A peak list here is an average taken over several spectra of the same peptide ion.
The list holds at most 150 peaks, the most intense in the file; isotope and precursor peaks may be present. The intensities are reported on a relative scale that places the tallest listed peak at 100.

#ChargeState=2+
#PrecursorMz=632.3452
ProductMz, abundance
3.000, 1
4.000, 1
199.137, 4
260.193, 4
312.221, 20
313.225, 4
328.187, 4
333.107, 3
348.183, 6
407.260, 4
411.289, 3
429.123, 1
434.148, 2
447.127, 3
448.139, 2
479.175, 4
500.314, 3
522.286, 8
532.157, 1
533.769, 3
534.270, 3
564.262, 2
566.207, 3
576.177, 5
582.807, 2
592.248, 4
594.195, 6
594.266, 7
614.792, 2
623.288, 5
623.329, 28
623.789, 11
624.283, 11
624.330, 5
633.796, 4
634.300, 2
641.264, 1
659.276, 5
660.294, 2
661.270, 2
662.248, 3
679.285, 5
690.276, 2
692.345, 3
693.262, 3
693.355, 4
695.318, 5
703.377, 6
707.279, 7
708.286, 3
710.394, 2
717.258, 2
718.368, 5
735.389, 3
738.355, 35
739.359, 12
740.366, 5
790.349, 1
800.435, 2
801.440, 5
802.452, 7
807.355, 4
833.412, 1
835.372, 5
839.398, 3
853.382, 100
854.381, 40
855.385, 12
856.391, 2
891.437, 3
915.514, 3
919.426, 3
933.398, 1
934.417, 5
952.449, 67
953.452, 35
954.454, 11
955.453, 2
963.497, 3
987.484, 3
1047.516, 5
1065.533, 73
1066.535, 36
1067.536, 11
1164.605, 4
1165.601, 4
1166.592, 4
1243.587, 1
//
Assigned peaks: 260.19 = y2 +LK | 407.26 = y3 +F | 522.29 = y4 +D | 623.33 = y5 +T | 738.36 = y6 +N(+0.98) | 853.38 = y7 +D | 952.45 = y8 +V | 1065.53 = y9 +L | 1164.61 = y10 +V | 582.81 = y10 2+ | 199.14 = b2 +VV | 312.22 = b3 +L | 411.29 = b4 +V | 835.37 = y7-H2O | 1047.52 = y9-H2O | 839.40 = b8-H2O | 328.19 = int(LVD) | 447.13 = int(DN(+0.98)TD) | 479.18 = int(N(+0.98)TDF) | 313.23 = b3 13C | 624.33 = y5 13C | 739.36 = y6 13C | 740.37 = y6 13C2 | 854.38 = y7 13C | 855.39 = y7 13C2 | 856.39 = y7 13C3 | 953.45 = y8 13C | 954.45 = y8 13C2 | 955.45 = y8 13C3 | 1066.54 = y9 13C | 1067.54 = y9 13C2 | 1165.60 = y10 13C | 1166.59 = y10 13C2
Leading candidate: VVLVDN(+0.98)TDFLK
Posterior probability: 0.99
Alternatives: none close
Elemental formula: C58H94N12O19; Monoisotopic mass: 1262.6758 Da; Bonds covered: 9 of 10; Residues whose order the peaks leave open: L10-K11

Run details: organism=Zea mays. Ion dissociation was performed by CID.